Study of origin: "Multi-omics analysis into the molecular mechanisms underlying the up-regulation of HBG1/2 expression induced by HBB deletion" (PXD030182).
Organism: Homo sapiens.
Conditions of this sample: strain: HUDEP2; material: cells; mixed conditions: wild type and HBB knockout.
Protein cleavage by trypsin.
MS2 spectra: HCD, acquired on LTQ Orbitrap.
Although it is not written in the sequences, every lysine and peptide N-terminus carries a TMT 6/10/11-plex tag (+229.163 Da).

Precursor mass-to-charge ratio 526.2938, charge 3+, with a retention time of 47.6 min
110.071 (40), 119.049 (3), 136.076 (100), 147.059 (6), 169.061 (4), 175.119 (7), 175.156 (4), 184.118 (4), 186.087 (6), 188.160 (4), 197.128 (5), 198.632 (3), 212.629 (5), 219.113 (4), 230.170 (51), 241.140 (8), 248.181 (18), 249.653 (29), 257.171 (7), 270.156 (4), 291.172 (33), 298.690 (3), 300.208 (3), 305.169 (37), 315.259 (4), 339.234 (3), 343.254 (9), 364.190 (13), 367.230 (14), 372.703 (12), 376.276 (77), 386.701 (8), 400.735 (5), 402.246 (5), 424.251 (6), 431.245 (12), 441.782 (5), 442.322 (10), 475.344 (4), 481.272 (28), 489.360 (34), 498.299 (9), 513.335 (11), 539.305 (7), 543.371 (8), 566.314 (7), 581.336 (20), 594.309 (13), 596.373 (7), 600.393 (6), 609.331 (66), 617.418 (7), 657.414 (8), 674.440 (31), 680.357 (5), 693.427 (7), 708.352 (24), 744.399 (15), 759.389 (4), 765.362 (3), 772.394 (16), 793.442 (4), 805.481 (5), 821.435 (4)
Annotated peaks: 110.071: imm H, 136.076: imm Y, 184.118: b1++, 186.087: int. GQ, 212.629: b2++, 230.170: tag ion, 241.140: b3++, 305.169: b4++, 339.234: a1, 367.230: b1, 376.276: y1, 386.701: b5++, 424.251: b2, 481.272: b3, 489.360: y2, 581.336: a4, 600.393: y3-NH3, 609.331: b4, 617.418: y3, 657.414: y4-NH3, 674.440: y4, 744.399: a5, 772.394: b5, 805.481: y5
Suggested sequence: HGGQYMGQLK, probability 99%
Calculated monoisotopic mass: 1575.8597 Da; Error: -0.1 ppm; Backbone bonds with an ion: 9 of 9; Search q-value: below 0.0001; Protein match: DNA topoisomerase 2-binding protein 1 (TOPBP1, Q92547); Position in protein: 225-234; Taxon: Homo sapiens; Order not shown by the fragments: none